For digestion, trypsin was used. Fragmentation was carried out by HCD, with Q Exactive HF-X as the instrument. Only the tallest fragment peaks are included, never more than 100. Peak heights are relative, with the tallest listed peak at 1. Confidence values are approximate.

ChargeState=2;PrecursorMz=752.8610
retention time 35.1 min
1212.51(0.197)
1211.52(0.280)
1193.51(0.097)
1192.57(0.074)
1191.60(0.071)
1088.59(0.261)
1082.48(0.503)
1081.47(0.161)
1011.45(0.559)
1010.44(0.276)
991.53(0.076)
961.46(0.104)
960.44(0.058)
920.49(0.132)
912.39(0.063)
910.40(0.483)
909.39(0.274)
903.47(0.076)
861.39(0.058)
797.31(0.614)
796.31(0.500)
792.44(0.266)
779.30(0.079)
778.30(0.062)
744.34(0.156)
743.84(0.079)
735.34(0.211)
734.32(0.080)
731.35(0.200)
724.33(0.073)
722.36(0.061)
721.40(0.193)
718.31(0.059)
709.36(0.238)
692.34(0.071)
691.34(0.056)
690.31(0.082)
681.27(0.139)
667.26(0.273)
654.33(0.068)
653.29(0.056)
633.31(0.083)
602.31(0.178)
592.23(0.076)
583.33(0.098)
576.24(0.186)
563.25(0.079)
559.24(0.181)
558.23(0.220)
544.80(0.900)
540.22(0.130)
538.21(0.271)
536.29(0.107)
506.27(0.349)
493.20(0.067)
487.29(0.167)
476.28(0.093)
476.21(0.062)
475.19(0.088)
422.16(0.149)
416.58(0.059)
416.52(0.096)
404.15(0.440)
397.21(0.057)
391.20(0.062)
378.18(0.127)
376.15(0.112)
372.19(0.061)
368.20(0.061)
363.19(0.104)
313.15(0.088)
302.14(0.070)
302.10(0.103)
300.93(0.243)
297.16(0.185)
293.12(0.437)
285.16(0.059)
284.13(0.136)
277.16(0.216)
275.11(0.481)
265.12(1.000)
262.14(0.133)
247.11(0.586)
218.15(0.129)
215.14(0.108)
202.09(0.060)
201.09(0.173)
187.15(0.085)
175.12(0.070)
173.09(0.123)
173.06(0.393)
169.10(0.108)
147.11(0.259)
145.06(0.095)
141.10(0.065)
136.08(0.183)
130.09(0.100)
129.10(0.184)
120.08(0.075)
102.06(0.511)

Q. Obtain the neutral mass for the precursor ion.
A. 1503.707 Da, from (m/z − 1.00728) × 2.

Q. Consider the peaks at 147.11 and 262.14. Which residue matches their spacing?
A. A gap of 115.03 fits aspartate (D), residue mass 115.03.

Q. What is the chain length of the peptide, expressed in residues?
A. Its length is 13 residues.

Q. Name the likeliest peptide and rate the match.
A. (+43.01)-EEDPAQASKPFDK, highly likely, 90%

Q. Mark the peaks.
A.
102.06 → imm. E
120.08 → imm. F
129.10 → y1-H2O+
130.09 → y1-NH3+
145.06 → a1+
147.11 → y1+
173.06 → b1+
262.14 → y2+
284.13 → int. DPA
297.16 → int. PAQ
302.10 → b2+
368.20 → int. PAQA
506.27 → y4+
536.29 → y10-NH3++
544.80 → y10++
583.33 → int. PAQASK
602.31 → y11++
721.40 → y6+
744.34 → precursor-NH3++
792.44 → y7+
903.47 → y8-NH3+
920.49 → y8+
991.53 → y9+
1088.59 → y10+

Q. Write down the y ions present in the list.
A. y1, y2, y4, y6, y7, y8, y9, y10 and y11.

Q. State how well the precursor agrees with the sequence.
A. Computed m/z 752.8494, giving +15.5 ppm error.